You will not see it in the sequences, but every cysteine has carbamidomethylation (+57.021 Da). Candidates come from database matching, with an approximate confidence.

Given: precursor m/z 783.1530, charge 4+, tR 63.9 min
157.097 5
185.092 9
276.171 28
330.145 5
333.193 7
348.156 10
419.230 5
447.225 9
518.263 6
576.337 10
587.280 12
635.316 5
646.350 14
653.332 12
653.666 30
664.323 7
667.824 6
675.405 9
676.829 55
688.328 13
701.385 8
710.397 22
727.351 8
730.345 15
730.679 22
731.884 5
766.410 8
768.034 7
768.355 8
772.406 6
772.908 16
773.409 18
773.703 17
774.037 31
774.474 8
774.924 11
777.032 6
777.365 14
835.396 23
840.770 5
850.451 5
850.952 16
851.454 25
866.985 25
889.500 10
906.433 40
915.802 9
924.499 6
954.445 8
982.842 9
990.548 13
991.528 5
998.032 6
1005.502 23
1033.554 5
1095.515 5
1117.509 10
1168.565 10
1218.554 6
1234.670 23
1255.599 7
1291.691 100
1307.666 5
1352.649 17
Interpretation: SPSLPEHQSTAFDPAEVRPTPALPVETQK
Match probability: 90%
Modified residues: none
Monoisotopic mass: 3128.5778 Da
Precursor error: +1.6 ppm
Intensity explained: 8%
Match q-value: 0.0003
Measured neutral mass: 3128.583 Da
Peak assignments: 157.097 -> a(2) | 185.092 -> b(2) | 701.385 -> y(6) | 866.985 -> y(16)^2 | 915.802 -> y(25)^3 | 924.499 -> y(17)^2 | 998.032 -> y(18)^2 | 1033.554 -> y(19)^2
Probable second peptide in the scan: FKGPFTDVVTTNLK/2 at m/z 783.93, with 276.171 -> b(2) | 333.193 -> b(3) | 576.337 -> y(5) | 675.405 -> y(6) | 774.474 -> y(7) | 889.500 -> y(8) | 990.548 -> y(9) | 991.528 -> b(9) | 1234.670 -> y(11) | 1291.691 -> y(12) | 1307.666 -> b(12)

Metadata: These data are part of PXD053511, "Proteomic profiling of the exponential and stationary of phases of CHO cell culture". Source organism: Cricetulus griseus. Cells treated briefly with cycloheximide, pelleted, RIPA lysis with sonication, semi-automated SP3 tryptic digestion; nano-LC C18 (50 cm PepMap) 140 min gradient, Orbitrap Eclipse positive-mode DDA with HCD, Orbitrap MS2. Recorded for this sample: strain: CHO-K1GS (non-antibody producing); material: cell pellet; medium: CD FortiCHO with 4 mM L-glutamine; treatment: cycloheximide before harvest; dose: 100 µg/ml for 5 min; time: 96 h (exponential phase). Protease: trypsin. Mass spectrometer Orbitrap Eclipse, fragmentation HCD.